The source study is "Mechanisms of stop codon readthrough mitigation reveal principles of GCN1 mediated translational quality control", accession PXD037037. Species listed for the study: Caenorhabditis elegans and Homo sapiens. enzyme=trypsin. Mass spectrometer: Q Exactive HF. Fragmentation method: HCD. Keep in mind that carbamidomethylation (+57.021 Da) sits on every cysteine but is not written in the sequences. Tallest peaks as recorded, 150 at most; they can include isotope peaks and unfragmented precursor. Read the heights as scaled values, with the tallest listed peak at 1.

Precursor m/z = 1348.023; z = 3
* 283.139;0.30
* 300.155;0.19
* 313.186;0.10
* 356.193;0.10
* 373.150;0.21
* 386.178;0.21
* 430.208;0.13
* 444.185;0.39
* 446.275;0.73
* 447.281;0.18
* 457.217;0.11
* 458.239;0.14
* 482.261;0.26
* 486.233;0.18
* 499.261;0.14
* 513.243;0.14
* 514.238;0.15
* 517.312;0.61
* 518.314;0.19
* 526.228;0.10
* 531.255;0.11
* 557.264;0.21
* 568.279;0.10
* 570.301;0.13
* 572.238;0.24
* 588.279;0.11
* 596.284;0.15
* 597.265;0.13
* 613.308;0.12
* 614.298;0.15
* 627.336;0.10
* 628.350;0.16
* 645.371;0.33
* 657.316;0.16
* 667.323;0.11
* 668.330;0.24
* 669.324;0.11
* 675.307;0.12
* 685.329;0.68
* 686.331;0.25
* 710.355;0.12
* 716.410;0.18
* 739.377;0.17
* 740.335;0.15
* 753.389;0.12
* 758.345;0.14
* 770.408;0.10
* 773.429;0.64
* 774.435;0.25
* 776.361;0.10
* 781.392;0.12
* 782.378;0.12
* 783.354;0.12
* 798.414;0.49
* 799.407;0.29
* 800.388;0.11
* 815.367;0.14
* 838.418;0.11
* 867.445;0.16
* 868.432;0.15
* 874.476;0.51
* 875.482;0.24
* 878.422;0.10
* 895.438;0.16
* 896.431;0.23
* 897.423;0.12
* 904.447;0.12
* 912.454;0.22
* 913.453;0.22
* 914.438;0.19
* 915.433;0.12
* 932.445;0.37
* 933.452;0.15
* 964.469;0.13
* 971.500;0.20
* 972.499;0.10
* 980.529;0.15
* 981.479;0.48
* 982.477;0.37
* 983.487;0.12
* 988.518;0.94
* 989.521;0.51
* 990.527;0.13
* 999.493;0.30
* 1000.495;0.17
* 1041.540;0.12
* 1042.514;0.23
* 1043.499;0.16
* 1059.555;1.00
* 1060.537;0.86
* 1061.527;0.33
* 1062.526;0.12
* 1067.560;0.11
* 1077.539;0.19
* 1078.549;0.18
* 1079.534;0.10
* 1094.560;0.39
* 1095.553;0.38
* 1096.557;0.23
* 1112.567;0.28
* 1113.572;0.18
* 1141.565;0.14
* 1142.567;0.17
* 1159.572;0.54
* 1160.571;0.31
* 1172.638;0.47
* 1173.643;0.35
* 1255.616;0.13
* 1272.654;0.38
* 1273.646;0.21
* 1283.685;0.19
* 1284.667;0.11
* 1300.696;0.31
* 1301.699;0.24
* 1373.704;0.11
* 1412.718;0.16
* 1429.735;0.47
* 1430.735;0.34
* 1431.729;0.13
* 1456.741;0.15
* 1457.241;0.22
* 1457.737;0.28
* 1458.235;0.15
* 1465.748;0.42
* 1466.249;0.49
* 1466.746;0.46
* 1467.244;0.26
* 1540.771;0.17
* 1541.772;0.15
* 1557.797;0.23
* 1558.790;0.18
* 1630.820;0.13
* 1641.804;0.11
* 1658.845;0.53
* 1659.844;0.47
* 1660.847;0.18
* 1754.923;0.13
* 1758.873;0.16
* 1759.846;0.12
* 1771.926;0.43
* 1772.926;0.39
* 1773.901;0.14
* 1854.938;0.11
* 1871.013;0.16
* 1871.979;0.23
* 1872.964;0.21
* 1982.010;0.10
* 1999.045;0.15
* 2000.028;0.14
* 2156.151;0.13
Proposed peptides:
- IDAWAQLNSIPGQFTGSTGVQVLTQEQLANTGAQAWIK	98%
Mods: none; Molecular formula: C180H281N49O57; Theoretical neutral mass: 4041.0596 Da; Share of listed intensity explained: 61%; Bond coverage: 23 of 37; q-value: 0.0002; From protein: Protein SON (SON, P18583); Species: Homo sapiens; Order not fixed by the main ion series: I1-A3, A5-Q6, P11-V20, W36-K38
Fragment ions: {"283.139": "int(PGQ)", "300.155": "b3+", "313.186": "int(AQL)", "356.193": "int(QLN)", "373.150": "int(DAW)", "430.208": "int(PGQF)", "444.185": "int(DAWA)", "446.275": "y3+", "447.281": "y3+ isotope", "457.217": "int(AWAQ)", "458.239": "a4+", "486.233": "b4+", "517.312": "y4+", "518.314": "y4+ isotope", "531.255": "int(PGQFT)", "588.279": "int(PGQFTG)", "645.371": "y5+", "667.323": "b6-H2O+", "685.329": "b6+", "686.331": "b6+ isotope", "716.410": "y6+", "773.429": "y7+", "774.435": "y7+ isotope", "781.392": "b7-NH3+", "798.414": "b7+", "874.476": "y8+", "875.482": "y8+ isotope", "912.454": "b8+", "913.453": "b8+ isotope", "971.500": "y9-NH3+", "972.499": "y9-NH3+ isotope", "981.479": "b9-H2O+", "982.477": "b9-H2O+ isotope", "983.487": "b9-H2O+ 2nd isotope", "988.518": "y9+", "989.521": "y9+ isotope", "990.527": "y9+ 2nd isotope", "999.493": "b9+", "1000.495": "b9+ isotope", "1041.540": "y10-H2O+", "1059.555": "y10+", "1094.560": "b10-H2O+", "1112.567": "b10+", "1113.572": "b10+ isotope", "1172.638": "y11+", "1173.643": "y11+ isotope", "1300.696": "y12+", "1301.699": "y12+ isotope", "1412.718": "y13-NH3+", "1429.735": "y13+", "1430.735": "y13+ isotope", "1431.729": "y13+ 2nd isotope", "1456.741": "y28-H2O++", "1457.241": "y28-H2O++ isotope", "1457.737": "y28-H2O++ 2nd isotope", "1458.235": "y28-H2O++ 3rd isotope", "1465.748": "y28++", "1466.249": "y28++ isotope", "1466.746": "y28++ 2nd isotope", "1467.244": "y28++ 3rd isotope", "1540.771": "y14-NH3+", "1541.772": "y14-NH3+ isotope", "1557.797": "y14+", "1558.790": "y14+ isotope", "1641.804": "y15-NH3+", "1658.845": "y15+", "1659.844": "y15+ isotope", "1660.847": "y15+ 2nd isotope", "1771.926": "y16+", "1772.926": "y16+ isotope", "1871.013": "y17+", "1999.045": "y18+"}